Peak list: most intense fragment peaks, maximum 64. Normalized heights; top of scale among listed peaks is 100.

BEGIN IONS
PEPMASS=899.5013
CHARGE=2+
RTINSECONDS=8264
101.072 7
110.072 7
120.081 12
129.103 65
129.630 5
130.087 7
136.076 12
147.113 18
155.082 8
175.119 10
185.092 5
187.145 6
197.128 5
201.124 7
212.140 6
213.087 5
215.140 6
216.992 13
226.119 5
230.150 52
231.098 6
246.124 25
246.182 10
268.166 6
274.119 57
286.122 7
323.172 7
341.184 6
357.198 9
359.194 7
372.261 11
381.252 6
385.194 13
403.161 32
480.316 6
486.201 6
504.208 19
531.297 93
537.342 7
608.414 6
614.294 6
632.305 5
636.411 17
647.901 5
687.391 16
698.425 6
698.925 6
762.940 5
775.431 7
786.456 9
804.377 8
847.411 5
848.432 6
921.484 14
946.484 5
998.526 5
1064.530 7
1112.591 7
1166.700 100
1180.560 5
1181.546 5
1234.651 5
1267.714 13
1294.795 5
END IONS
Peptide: SWETKPGLLVGVPGMVK
Estimated confidence: 99%
Alternatives: none found
Precursor mass error: +1.2 ppm
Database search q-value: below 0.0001
Observed mass: 1796.988 Da
What each peak is: y1 at 147.113, y2 at 246.182, y5 at 531.297, y7 at 687.391, y8 at 786.456, y12 at 1166.700, y13 at 1294.795, y13(2+) at 647.901, y14(2+) at 698.425, y15(2+) at 762.940, b2 at 274.119, b3 at 403.161, b4 at 504.208, b5 at 632.305, b12 at 1267.714, y1-H2O at 129.103, y1-NH3 at 130.087, b4-H2O at 486.201, b5-H2O at 614.294, a2 at 246.124, int. PG at 155.082, int. VP at 197.128, int. TK-H2O at 212.140, int. ET-H2O at 213.087, int. TK at 230.150, int. ET at 231.098, int. PGL at 268.166, int. PGM at 286.122, int. ETK-H2O at 341.184, int. ETK at 359.194, int. PGLL at 381.252, int. VPGM at 385.194, int. PGLLV at 480.316, int. PGLLVG at 537.342, y14(2+) iso1 at 698.925

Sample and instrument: The analysed material came from Homo sapiens. Conditions of this sample: material: brain tissue; clinical group: idiopathic Parkinson's disease. Enzymatic digestion was performed using trypsin. Measured on Q Exactive HF (HCD).